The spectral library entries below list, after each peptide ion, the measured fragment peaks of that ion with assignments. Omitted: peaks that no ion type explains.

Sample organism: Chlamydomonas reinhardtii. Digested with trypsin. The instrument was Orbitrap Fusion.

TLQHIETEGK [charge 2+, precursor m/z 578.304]
(84.045;11) = E-H2O immonium
(84.081;20) = K-NH3 immonium
(86.097;12) = L/I immonium
(101.072;48) = Q immonium
(102.055;7) = E immonium
(110.072;26) = H immonium
(129.103;20) = y1-H2O
(130.087;7) = y1-NH3
(147.113;7) = y1
(186.124;8) = y2-H2O
(187.144;100) = a2
(204.134;56) = y2
(215.139;24) = b2
(434.228;12) = y4
(462.233;32) = y8-H2O++
(462.726;36) = y8-NH3++
(471.236;7) = y8++
(480.258;10) = b4
(563.269;24) = y5
(593.340;10) = b5
(676.344;40) = y6
(813.407;51) = y7
(924.453;8) = y8-NH3
(941.452;8) = y8
Certainty: confident, 99%

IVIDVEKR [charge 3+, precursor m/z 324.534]
(158.092;2) = y1-NH3
(175.119;28) = y1
(185.165;52) = a2
(187.108;8) = DV-CO internal
(201.123;6) = ID-CO internal
(213.160;6) = b2
(215.103;2) = DV internal
(229.118;9) = ID internal
(240.134;6) = EK-H2O internal
(258.145;1) = EK internal
(266.166;6) = y4++
(286.187;6) = y2-NH3
(303.214;32) = y2
(315.166;1) = y5-NH3++
(328.186;5) = VID internal
(380.221;15) = y6++
(414.246;2) = y3-H2O
(415.230;3) = y3-NH3
(429.755;10) = y7++
(432.256;14) = y3
(514.298;3) = y4-NH3
(531.325;42) = y4
(628.341;2) = y5-H2O
(629.325;7) = y5-NH3
(646.352;100) = y5
(759.436;15) = y6
Certainty: confident, 99%